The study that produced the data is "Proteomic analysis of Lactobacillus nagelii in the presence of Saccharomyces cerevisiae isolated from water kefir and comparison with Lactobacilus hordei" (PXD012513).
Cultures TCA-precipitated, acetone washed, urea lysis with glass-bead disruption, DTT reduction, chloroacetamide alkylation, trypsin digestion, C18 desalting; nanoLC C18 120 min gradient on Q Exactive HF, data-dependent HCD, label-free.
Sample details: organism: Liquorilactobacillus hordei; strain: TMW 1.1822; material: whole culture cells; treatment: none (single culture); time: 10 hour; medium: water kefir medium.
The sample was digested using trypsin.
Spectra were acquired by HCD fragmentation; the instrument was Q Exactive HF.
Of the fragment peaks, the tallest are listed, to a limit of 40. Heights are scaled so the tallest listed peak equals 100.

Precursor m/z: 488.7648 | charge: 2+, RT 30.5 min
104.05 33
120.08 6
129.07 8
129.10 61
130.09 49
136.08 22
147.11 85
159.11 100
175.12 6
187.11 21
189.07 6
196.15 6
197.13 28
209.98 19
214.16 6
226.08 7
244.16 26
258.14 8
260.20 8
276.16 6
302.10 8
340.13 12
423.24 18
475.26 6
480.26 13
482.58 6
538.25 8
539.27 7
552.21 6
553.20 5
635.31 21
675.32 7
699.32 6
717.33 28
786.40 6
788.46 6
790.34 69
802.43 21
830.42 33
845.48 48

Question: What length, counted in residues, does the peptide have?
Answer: Length: 9 residues.

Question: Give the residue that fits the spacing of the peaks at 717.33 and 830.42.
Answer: It works out to 113.09, which fits leucine or isoleucine (L/I) (residue mass 113.08).

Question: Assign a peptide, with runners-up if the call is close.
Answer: MGGDRVTIK
Match confidence: very high
Not ruled out: n/a

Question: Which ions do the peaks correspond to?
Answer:
m/z 104.05: immonium M
m/z 129.10: y1-H2O
m/z 130.09: y1-NH3
m/z 147.11: y1
m/z 189.07: b2
m/z 260.20: y2
m/z 423.24: y8++
m/z 480.26: precursor-NH3++
m/z 699.32: b7-H2O
m/z 717.33: b7
m/z 788.46: y7
m/z 802.43: a8
m/z 830.42: b8
m/z 845.48: y8

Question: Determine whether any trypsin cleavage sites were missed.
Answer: 1, on the C-terminal side of R5.